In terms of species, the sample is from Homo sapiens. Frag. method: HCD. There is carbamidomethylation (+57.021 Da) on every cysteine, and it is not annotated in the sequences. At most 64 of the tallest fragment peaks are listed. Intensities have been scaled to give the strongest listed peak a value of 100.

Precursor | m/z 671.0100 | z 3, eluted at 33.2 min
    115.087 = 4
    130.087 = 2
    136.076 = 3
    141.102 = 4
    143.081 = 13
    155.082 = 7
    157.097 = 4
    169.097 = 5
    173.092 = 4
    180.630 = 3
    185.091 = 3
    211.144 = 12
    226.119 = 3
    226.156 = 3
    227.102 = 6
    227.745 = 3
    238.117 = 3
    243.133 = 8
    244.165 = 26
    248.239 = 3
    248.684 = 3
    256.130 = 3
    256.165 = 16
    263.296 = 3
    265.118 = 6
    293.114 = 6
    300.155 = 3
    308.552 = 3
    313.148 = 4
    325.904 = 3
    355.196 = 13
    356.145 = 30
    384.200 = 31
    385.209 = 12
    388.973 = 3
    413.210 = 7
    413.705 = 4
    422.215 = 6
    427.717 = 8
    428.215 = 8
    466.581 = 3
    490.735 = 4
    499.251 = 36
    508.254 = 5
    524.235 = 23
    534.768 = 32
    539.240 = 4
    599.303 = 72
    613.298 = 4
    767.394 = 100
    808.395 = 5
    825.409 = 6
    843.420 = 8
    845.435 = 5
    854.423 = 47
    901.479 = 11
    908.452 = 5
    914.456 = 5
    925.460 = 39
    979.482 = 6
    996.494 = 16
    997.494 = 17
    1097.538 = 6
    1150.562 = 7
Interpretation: AALENGSTVATAASPAPEEPK
Chance of being right: 90%
Also possible: nothing close
PTMs: none
Error: +8.7 ppm
Assigned peaks: a(2) (115.087), y(1)-NH3 (130.087), internal-PA-CO (141.102), b(2) (143.081), internal-AT-H2O (155.082), internal-SP-CO (157.097), internal-PA (169.097), internal-AT (173.092), internal-SP (185.091), y(2)-H2O (226.156), internal-PE (227.102), internal-ASP-H2O (238.117), internal-LE (243.133), y(2) (244.165), internal-ASP (256.130), b(3) (256.165), y(5)++ (300.155), y(3)-H2O (355.196), internal-PEE (356.145), y(7)++ (384.200), b(4) (385.209), y(8)++ (427.717), internal-ALEN (428.215), b(5) (499.251), internal-PAPEE (524.235), b(6)-NH3 (539.240), y(5) (599.303), y(7) (767.394), b(9)-H2O (825.409), b(9) (843.420), y(8) (854.423), b(10) (914.456), y(9) (925.460), y(10) (996.494), b(11)-H2O (997.494), y(11) (1097.538), y(12)-H2O (1150.562)